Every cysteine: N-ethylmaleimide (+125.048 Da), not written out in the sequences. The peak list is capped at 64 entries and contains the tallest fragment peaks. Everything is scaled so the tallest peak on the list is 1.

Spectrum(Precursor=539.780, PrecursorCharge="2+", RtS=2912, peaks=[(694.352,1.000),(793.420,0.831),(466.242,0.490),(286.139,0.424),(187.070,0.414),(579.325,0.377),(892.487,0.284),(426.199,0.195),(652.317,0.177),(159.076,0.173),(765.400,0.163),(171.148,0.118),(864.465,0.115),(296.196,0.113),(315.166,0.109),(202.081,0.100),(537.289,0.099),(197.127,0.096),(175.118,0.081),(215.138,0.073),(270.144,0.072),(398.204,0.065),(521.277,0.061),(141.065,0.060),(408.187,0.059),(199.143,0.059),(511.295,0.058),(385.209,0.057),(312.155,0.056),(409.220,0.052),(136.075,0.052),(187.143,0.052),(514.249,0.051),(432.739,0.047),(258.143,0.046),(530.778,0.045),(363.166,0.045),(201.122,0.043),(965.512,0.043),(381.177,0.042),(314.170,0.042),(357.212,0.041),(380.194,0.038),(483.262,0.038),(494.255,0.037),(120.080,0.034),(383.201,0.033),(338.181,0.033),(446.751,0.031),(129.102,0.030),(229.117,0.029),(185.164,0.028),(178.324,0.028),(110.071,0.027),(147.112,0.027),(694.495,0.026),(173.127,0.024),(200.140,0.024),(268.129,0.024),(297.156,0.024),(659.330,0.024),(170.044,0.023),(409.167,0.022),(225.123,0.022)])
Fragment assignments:
immonium Y 136.075
a2 159.076
int. VV-CO 171.148
y1 175.118
b2 187.070
int. VV 199.143
int. EV-CO 201.122
int. EV 229.117
a3 258.143
b3-H2O 268.129
b3 286.139
int. VVD 314.170
y2 338.181
a4 357.212
b4 385.209
y3 409.220
y8 2+ 446.751
y4 466.242
p-H2O 2+ 530.778
y5 579.325
y6 694.352
y7 793.420
y8 892.487
Sequence: GEVVDLGAYR
How sure: confident, 99%
Modified residues: none
Monoisotopic mass: 1077.5455 Da
Explained intensity: 66%
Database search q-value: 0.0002
Protein match: BY PROTMAP: gi|647396450|emb|CDR38666.1| RHTO0S03e11914g1_1 [Rhodosporidium toruloides] (FGENESH: predicted gene_17.53, A0A0K3CP02)
Position in protein: 732-741
Species: Rhodotorula toruloides
Order not fixed by the main ion series: G1-E2

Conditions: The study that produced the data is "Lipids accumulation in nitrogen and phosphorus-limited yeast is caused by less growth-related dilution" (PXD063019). Species listed for the study: Yarrowia lipolytica and Rhodotorula toruloides. Conditions of this sample: strain: IFO0880; material: cells; method: label-free data-dependent acquisition, Orbitrap Fusion Lumos. The proteins underwent trypsin digestion. Fragmentation mode: HCD.